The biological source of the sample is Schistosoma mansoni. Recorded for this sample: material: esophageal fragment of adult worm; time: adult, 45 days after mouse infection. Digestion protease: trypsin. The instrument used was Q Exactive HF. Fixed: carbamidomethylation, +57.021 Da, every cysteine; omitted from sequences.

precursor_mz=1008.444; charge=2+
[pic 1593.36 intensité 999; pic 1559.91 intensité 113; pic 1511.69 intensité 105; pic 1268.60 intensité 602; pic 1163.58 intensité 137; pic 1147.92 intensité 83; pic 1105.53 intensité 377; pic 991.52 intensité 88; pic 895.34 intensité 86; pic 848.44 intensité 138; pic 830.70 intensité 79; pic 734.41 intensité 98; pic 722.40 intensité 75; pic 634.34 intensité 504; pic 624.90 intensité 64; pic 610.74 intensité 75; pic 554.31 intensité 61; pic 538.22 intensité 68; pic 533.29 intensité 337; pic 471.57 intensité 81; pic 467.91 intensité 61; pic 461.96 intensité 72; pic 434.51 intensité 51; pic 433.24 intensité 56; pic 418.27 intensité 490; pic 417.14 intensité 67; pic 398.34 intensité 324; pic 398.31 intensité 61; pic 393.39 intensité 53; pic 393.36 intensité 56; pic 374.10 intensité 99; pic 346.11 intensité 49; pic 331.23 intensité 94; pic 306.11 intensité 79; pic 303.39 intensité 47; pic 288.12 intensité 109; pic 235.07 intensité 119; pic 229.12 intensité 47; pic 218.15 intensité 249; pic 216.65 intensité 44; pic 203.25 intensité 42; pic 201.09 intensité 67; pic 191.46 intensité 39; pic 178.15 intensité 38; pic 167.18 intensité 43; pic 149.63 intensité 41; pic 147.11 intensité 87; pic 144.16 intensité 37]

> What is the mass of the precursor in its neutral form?
Applying (m/z − 1.00728) × 2 yields 2014.873 Da.

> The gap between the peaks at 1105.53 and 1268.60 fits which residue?
Between the peaks lies a gap of 163.07, matching tyrosine (Y), for which the residue mass is 163.06.

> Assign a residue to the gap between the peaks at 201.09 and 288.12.
Subtraction gives 87.03, which matches the residue mass of serine (S) (87.03).

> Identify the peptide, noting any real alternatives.
AESM[Oxidation]ANQYEQDVTN[Deamidated]SIAK [99%]

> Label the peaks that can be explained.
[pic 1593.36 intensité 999 unassigned; pic 1559.91 intensité 113 unassigned; pic 1511.69 intensité 105 unassigned; pic 1268.60 intensité 602 y11+; pic 1163.58 intensité 137 unassigned; pic 1147.92 intensité 83 unassigned; pic 1105.53 intensité 377 y10+; pic 991.52 intensité 88 unassigned; pic 895.34 intensité 86 unassigned; pic 848.44 intensité 138 y8+; pic 830.70 intensité 79 unassigned; pic 734.41 intensité 98 unassigned; pic 722.40 intensité 75 unassigned; pic 634.34 intensité 504 y6+; pic 624.90 intensité 64 unassigned; pic 610.74 intensité 75 unassigned; pic 554.31 intensité 61 unassigned; pic 538.22 intensité 68 unassigned; pic 533.29 intensité 337 y5+; pic 471.57 intensité 81 unassigned; pic 467.91 intensité 61 unassigned; pic 461.96 intensité 72 unassigned; pic 434.51 intensité 51 unassigned; pic 433.24 intensité 56 unassigned; pic 418.27 intensité 490 y4+; pic 417.14 intensité 67 b4-H2O+; pic 398.34 intensité 324 unassigned; pic 398.31 intensité 61 unassigned; pic 393.39 intensité 53 unassigned; pic 393.36 intensité 56 unassigned; pic 374.10 intensité 99 unassigned; pic 346.11 intensité 49 unassigned; pic 331.23 intensité 94 y3+; pic 306.11 intensité 79 internal SM[Oxidation]A; pic 303.39 intensité 47 unassigned; pic 288.12 intensité 109 b3+; pic 235.07 intensité 119 internal SM[Oxidation]; pic 229.12 intensité 47 unassigned; pic 218.15 intensité 249 y2+; pic 216.65 intensité 44 unassigned; pic 203.25 intensité 42 unassigned; pic 201.09 intensité 67 b2+; pic 191.46 intensité 39 unassigned; pic 178.15 intensité 38 unassigned; pic 167.18 intensité 43 unassigned; pic 149.63 intensité 41 unassigned; pic 147.11 intensité 87 y1+; pic 144.16 intensité 37 unassigned]

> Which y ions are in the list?
y1, y2, y3, y4, y5, y6, y8, y10 and y11.

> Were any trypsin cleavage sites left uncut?
None present.

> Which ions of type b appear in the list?
b2 and b3.

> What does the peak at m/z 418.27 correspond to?
You are looking at y4+ at m/z 418.27, which corresponds to the last 4 residues (SIAK), charge 1+.